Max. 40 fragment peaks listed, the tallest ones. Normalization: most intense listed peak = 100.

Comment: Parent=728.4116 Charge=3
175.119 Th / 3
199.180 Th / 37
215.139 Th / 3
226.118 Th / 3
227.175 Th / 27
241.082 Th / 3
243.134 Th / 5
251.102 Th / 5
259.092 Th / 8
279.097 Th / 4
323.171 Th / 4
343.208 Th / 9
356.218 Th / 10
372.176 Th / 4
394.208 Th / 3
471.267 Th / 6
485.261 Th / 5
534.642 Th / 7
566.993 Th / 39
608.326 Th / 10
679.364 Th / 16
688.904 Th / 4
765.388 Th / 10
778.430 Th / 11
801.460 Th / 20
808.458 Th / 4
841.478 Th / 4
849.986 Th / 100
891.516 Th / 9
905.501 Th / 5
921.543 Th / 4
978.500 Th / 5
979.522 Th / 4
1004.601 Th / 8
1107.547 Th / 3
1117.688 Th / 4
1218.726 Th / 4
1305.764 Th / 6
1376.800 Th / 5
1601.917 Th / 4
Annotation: 175.119 = y1+ +R, 343.208 = y3+ +PA, 471.267 = y4+ +Q, 608.326 = y5+ +H, 778.430 = y7+ +VA, 891.516 = y8+ +L, 1004.601 = y9+ +L, 1117.688 = y10+ +L, 1218.726 = y11+ +T, 1305.764 = y12+ +S, 1376.800 = y13+ +A, 688.904 = y13++, 1601.917 = y15+ +PQ, 801.460 = y15++, 849.986 = y16++ +P, 227.175 = b2+ +LL, 356.218 = b3+ +E, 485.261 = b4+ +E, 679.364 = b6+ +PP, 841.478 = y16-NH3++, 905.501 = y17-H2O++, 199.180 = a2+, 215.139 = int(TL), 226.118 = int(PQ), 241.082 = int(EE-H2O), 243.134 = int(LE), 259.092 = int(EE), 323.171 = int(PPQ), 372.176 = int(LEE), 394.208 = int(PPQA)
Shortlist:
* LLEEPPQASTLLLVAHQPAR: confident
Mods: none
Elemental formula: C98H163N27O29
Theoretical neutral mass: 2182.2110 Da
Precursor error: +0.9 ppm
Matched intensity: 80%
Cleavages seen: 16 of 19
Organism: Paracoccus denitrificans
Neutral mass: 2182.213 Da

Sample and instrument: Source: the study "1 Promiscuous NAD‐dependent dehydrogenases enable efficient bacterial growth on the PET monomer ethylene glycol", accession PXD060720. The sample was obtained from Paracoccus denitrificans SD1. Conditions of this sample: material: cells. Proteins were digested with trypsin. The instrument was Orbitrap Exploris 480, and the fragmentation method was HCD.